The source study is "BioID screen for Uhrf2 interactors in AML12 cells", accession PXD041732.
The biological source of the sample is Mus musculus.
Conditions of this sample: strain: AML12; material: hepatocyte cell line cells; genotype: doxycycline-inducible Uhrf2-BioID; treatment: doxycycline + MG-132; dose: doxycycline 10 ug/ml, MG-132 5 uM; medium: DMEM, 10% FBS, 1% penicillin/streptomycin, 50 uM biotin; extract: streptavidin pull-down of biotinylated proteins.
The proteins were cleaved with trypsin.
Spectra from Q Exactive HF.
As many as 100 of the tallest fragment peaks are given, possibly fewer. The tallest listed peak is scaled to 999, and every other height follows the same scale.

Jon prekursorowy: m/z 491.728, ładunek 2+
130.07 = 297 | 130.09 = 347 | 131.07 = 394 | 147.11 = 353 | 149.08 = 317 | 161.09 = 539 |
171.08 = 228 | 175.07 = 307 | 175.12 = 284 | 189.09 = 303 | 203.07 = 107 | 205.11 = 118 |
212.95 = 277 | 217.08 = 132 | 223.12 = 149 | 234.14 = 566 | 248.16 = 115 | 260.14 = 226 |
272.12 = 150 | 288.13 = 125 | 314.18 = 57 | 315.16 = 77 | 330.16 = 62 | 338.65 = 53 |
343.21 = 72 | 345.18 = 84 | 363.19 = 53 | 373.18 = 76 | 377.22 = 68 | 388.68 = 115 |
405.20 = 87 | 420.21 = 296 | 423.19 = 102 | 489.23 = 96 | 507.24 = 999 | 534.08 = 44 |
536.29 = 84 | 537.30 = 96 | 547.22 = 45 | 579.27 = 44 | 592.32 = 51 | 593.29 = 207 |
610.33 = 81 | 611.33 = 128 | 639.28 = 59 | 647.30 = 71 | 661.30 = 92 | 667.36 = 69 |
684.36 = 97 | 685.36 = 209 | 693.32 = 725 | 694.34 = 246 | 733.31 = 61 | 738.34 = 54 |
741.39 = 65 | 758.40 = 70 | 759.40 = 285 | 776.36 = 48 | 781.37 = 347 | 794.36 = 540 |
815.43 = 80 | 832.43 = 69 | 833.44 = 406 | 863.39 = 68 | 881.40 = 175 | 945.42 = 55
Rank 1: TSTWSGESK
Probability: 99%
Bond coverage: 8 of 8; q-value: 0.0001; From protein: Nucleolin (Ncl, P09405); Position in protein: 479-487; Observed mass: 981.441 Da; Residues the ladder does not order: none
Marked peaks:
m/z 147.11: y1 +K
m/z 234.14: y2 +S
m/z 363.19: y3 +E
m/z 420.21: y4 +G
m/z 507.24: y5 +S
m/z 693.32: y6 +W
m/z 794.36: y7 +T
m/z 881.40: y8 +S
m/z 189.09: b2 +TS
m/z 130.09: y1-NH3
m/z 345.18: y3-H2O
m/z 489.23: y5-H2O
m/z 338.65: y6-NH3++
m/z 776.36: y7-H2O
m/z 388.68: y7-H2O++
m/z 863.39: y8-H2O
m/z 171.08: b2-H2O
m/z 272.12: b3-H2O
m/z 161.09: a2
m/z 217.08: internal ES
m/z 260.14: internal TW-CO
m/z 288.13: internal TW